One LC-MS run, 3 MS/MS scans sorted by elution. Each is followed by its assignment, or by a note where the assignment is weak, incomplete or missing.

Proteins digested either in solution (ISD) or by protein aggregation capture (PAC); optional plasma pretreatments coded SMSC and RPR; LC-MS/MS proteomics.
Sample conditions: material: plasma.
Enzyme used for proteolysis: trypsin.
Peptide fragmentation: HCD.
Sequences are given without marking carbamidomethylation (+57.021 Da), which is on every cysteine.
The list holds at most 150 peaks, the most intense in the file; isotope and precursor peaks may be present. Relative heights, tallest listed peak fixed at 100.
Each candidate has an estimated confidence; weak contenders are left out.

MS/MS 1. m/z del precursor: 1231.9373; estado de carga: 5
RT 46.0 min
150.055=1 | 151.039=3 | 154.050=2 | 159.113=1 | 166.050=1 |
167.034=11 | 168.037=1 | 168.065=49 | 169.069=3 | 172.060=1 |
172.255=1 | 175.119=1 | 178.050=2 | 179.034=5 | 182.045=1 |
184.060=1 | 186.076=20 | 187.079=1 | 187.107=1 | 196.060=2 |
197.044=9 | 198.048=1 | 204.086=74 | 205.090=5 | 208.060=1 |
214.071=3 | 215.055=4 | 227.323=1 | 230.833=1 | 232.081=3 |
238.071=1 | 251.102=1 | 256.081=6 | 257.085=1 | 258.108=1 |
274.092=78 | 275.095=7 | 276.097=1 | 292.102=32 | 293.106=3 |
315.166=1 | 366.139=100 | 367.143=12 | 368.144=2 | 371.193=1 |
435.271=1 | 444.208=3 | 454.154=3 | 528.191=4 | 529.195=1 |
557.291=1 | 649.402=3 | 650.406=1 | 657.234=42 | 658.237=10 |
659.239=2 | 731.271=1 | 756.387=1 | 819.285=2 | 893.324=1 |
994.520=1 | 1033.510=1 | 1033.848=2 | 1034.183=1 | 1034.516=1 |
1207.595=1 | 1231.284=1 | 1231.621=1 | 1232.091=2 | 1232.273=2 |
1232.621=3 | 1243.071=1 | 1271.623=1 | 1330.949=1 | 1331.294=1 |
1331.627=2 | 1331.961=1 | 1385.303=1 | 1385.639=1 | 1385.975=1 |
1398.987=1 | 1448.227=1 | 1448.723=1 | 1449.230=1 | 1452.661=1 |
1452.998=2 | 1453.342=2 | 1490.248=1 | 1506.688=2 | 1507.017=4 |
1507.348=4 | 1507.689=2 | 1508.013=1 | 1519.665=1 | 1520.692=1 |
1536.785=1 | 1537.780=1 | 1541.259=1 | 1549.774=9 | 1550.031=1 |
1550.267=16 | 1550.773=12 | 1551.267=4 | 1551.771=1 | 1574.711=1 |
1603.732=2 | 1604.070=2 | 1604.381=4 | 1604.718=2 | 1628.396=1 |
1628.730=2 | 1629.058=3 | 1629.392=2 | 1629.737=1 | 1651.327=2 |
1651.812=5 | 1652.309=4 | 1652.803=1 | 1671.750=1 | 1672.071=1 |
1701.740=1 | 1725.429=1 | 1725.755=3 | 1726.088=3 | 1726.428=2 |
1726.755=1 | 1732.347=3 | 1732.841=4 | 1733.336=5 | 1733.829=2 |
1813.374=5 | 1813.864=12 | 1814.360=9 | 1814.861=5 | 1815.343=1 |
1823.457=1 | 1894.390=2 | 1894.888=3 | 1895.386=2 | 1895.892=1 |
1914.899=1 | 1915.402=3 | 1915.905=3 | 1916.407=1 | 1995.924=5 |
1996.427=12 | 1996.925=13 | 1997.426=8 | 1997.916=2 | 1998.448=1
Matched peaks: no ion series assigned
Hits: unknown
Neutral mass: 6154.650 Da

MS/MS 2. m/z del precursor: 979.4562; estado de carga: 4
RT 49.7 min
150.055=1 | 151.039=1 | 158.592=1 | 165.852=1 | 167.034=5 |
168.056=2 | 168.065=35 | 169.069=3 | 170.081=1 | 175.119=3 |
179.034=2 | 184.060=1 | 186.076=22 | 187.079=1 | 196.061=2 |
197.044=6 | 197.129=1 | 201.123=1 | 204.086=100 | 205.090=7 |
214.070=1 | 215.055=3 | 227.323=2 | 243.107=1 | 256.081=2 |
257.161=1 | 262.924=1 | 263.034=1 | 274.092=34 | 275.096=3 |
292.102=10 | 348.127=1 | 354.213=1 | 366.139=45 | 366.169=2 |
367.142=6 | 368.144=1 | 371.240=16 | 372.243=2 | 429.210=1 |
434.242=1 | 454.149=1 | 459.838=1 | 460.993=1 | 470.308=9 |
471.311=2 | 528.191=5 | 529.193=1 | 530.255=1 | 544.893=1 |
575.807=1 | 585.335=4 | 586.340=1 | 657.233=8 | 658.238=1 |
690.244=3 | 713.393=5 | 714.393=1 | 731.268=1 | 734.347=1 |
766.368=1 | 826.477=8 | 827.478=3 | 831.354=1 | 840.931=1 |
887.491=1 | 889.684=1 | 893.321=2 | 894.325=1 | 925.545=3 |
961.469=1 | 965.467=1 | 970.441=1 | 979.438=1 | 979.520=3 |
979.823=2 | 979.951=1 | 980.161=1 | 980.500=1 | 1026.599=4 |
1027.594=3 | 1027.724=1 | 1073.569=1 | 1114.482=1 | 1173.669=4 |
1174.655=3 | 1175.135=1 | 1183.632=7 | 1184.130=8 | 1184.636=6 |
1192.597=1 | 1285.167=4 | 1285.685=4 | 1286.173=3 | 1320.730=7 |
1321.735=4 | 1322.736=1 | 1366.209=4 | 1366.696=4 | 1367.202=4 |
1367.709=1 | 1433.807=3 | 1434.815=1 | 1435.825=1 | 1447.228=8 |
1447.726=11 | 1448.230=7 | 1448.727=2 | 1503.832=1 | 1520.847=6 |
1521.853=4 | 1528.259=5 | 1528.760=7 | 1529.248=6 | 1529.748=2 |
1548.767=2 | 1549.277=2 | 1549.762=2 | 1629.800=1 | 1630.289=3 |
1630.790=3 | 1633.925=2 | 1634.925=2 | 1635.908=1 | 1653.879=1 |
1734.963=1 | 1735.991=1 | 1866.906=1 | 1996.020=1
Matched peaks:
- 175.12: y1 +R
- 371.24: y3 +PV
- 470.31: y4 +V
- 585.34: y5 +D
- 713.39: y6 +Q
- 826.48: y7 +L
- 925.55: y8 +V
- 1026.60: y9 +T
- 1173.67: y10 +F
- 1320.73: y11 +F
- 1433.81: y12 +L
- 1520.85: y13 +S
- 1633.93: y14 +L
- 1734.96: y15 +T
- 429.21: b4
- 354.21: y3-NH3
- 168.07: HexNAc-2H2O oxonium
- 186.08: HexNAc-H2O oxonium
- 204.09: HexNAc oxonium
- 274.09: NeuAc-H2O oxonium
- 292.10: NeuAc oxonium
- 366.14: HexHexNAc oxonium
- 528.19: Hex2HexNAc oxonium
- 657.23: HexHexNAcNeuAc oxonium
- 1183.63: Y1^2
- 1285.17: Y2^2
- 1366.21: Y3^2
- 1447.23: Y4^2
- 1528.26: Y5^2
- 197.13: int VP
- 201.12: int LS
- 243.11: int NQ
- 169.07: HexNAc-2H2O oxonium 13C
- 187.08: HexNAc-H2O oxonium 13C
- 205.09: HexNAc oxonium 13C
- 275.10: NeuAc-H2O oxonium 13C
- 367.14: HexHexNAc oxonium 13C
- 368.14: HexHexNAc oxonium 13C2
- 372.24: y3 13C
- 471.31: y4 13C
- 529.19: Hex2HexNAc oxonium 13C
- 586.34: y5 13C
- 658.24: HexHexNAcNeuAc oxonium 13C
- 714.39: y6 13C
- 827.48: y7 13C
- 1027.59: y9 13C
- 1184.13: Y1^2 13C
- 1184.64: Y1^2 13C2
- 1321.74: y11 13C
- 1322.74: y11 13C2
- 1434.82: y12 13C
- 1435.83: y12 13C2
- 1447.73: Y4^2 13C
- 1448.23: Y4^2 13C2
- 1448.73: Y4^2 13C3
- 1521.85: y13 13C
- 1528.76: Y5^2 13C
- 1634.93: y14 13C
Hits:
1. VSN[Glycan:HexNAc4Hex4NeuAc1]QTLSLFFTVLQDVPVR: good
Bond coverage: 14 of 18; Neutral mass: 3913.796 Da

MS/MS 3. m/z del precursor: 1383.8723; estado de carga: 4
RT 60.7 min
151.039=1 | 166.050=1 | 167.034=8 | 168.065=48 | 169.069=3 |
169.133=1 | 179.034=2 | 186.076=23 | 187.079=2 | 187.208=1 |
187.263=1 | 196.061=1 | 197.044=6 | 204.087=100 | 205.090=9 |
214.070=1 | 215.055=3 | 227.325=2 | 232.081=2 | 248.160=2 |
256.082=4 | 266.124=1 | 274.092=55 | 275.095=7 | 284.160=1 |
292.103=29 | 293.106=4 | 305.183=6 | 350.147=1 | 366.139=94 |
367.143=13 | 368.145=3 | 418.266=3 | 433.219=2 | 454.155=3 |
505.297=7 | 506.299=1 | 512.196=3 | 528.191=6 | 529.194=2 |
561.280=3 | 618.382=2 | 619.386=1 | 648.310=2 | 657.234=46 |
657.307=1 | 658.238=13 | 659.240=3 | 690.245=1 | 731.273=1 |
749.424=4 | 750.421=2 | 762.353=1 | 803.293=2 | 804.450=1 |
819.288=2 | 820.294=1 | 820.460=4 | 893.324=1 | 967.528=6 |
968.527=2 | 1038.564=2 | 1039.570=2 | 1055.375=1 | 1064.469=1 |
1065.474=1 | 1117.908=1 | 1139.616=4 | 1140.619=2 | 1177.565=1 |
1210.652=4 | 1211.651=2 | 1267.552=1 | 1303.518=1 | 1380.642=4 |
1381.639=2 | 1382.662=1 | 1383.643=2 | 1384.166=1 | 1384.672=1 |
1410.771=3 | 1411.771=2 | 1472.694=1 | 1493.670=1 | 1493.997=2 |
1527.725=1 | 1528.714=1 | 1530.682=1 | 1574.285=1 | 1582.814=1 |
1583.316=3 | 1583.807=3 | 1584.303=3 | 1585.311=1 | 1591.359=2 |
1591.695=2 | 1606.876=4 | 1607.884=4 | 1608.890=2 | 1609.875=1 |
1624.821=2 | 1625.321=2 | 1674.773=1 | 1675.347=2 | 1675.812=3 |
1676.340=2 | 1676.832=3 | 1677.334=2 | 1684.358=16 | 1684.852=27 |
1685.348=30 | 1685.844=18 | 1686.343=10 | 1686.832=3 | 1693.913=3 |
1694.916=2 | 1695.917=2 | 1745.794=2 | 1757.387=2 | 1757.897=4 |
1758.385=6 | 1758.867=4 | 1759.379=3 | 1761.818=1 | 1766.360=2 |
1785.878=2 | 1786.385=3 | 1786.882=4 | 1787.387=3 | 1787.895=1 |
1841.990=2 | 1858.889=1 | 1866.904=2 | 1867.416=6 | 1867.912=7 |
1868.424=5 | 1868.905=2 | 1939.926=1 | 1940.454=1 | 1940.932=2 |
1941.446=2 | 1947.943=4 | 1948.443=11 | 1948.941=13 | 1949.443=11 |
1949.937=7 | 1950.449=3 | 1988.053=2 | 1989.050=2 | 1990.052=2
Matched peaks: no ion series assigned
Hits: no peptide assigned
Neutral mass: 5531.460 Da